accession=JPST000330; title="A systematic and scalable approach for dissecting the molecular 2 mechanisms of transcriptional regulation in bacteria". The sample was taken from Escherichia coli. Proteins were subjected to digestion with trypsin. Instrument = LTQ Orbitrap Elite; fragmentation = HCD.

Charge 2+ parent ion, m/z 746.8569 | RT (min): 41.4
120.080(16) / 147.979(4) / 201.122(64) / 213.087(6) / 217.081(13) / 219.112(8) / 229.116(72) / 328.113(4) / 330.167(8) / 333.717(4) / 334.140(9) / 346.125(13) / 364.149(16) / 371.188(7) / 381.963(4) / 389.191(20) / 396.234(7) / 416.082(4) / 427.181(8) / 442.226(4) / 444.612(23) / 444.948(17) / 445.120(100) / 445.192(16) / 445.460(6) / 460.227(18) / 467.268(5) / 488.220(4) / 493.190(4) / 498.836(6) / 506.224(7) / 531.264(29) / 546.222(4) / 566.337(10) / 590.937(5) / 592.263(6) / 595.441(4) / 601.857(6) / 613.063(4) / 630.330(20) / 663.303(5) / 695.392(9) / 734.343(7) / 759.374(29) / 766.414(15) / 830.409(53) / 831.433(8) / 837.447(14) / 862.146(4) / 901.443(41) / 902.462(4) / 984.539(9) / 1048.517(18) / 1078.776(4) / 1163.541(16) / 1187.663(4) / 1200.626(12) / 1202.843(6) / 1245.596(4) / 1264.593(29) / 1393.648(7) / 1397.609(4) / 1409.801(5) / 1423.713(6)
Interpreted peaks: 389.191 = y3, 460.227 = y4, 531.264 = y5, 630.330 = y6, 759.374 = y7, 830.409 = y8, 901.443 = y9, 1048.517 = y10, 1163.541 = y11, 1264.593 = y12, 1393.648 = y13, 229.116 = b2, 330.167 = b3, 445.192 = b4, 592.263 = b5, 663.303 = b6, 734.343 = b7, 371.188 = y3-H2O, 442.226 = y4-H2O, 467.268 = y5-CH4SO, 566.337 = y6-CH4SO, 766.414 = y8-CH4SO, 837.447 = y9-CH4SO, 427.181 = b4-H2O, 201.122 = a2, 217.081 = TD internal, 219.112 = FA internal, 328.113 = ETD-H2O internal, 334.140 = DFA internal, 346.125 = ETD internal, 364.149 = TDF internal, 493.190 = ETDF internal, 120.080 = imm. F
Likeliest peptide: VETDFAAEVAAM[Oxidation]SK[Label:13C(6)15N(2)]
Reliability: 99%
Share of listed intensity explained: 67%
Cleavages seen: 11 of 13
Protein match: Elongation factor Ts (tsf, P0A6P3)
Location: 268-281
Taxon: Escherichia coli